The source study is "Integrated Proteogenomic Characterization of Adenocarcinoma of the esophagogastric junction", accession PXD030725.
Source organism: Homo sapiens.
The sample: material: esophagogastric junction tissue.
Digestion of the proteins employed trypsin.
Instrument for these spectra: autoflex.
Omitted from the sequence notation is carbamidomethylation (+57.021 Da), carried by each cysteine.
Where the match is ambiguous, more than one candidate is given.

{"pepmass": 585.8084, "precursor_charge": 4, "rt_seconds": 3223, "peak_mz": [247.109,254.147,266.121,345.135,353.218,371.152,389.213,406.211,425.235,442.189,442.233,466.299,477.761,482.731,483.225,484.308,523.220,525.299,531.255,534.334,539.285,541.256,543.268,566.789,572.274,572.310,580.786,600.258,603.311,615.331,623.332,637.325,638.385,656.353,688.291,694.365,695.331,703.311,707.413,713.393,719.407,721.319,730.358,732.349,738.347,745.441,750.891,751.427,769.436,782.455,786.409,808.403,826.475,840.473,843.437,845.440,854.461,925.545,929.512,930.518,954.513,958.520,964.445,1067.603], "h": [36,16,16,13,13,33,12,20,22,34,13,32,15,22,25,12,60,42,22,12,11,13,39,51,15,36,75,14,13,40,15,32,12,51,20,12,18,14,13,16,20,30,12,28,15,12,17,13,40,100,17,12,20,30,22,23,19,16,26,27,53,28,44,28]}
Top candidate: HQQEPTKDPVILNALLHVCK
Confidence: almost certain
Not ruled out: -
Elemental formula: C103H170N30O30S | Monoisotopic mass: 2339.2420 Da | Share of listed intensity explained: 40% | Organism: Homo sapiens | Residues the ladder does not order: H1-Q2, Q3-E4, P5-T6, K7-D8, V18-K20
Peak annotations:
266.121,b2
406.211,y3
425.235,internal DPVI
477.761,y8++
482.731,b8++
523.220,b4
531.255,b9++
543.268,y4
572.274,b10-NH3++
580.786,b10++
637.325,b11++
656.353,y5
703.311,b6-H2O
721.319,b6
750.891,b13++
769.436,y6
786.409,b14++
840.473,y7
954.513,y8
964.445,b8
1067.603,y9